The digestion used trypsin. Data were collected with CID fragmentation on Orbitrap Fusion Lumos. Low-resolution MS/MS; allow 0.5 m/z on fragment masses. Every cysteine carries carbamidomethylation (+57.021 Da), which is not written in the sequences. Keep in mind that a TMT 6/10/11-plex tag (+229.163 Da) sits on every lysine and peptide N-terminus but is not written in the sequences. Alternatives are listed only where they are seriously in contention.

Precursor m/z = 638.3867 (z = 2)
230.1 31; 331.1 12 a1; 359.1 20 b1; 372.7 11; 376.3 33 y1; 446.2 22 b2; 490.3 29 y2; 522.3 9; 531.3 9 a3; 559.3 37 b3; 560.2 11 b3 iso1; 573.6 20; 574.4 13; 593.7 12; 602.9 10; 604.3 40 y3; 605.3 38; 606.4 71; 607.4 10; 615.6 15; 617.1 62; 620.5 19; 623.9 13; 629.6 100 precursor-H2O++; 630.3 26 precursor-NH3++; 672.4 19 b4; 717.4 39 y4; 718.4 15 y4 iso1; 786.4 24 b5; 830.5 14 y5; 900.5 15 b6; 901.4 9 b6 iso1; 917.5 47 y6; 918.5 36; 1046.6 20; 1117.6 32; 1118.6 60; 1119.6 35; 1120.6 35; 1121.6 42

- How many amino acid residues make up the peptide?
  It contains 7 residues.

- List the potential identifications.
  ESLLNNK
Confidence: 0.99
Alternative assignments: none close

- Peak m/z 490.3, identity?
  At m/z 490.3 the ion is y2, which denotes the last 2 residues (NK), charge 1+.

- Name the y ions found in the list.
  y1, y2, y3, y4, y5 and y6.

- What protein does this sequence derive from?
  Regulator of nonsense transcripts 2 (Upf2, A2AT37), residues 15 to 21.